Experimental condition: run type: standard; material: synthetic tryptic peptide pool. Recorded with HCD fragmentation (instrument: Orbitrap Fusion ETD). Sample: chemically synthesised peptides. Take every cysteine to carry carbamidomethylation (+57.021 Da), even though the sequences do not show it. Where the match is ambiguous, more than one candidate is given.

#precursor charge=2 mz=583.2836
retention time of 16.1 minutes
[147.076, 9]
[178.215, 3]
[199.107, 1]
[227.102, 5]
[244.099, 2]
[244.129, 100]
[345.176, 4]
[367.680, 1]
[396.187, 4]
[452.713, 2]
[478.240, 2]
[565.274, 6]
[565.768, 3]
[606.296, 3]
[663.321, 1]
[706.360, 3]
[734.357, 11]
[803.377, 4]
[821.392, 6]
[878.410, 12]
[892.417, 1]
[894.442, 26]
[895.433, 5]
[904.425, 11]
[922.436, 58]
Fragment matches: 147.076 is y1 +Q; 244.129 is y2 +P; 345.176 is y3 +T; 478.240 is b4; 606.296 is b6 +GA; 663.321 is b7 +G; 734.357 is b8 +A; 367.680 is b8(2+); 821.392 is b9 +S; 922.436 is b10 +T; 227.102 is y2-NH3; 803.377 is b9-H2O; 904.425 is b10-H2O; 452.713 is b10-H2O(2+); 706.360 is a8; 894.442 is a10; 199.107 is internal TP
Possible peptides:
* SFRSGAGASTPQ 60%
* SRFSGAGASTPQ 15%
The peaks leave doubt about the order of one residue pair.
Precursor neutral mass: 1164.553 Da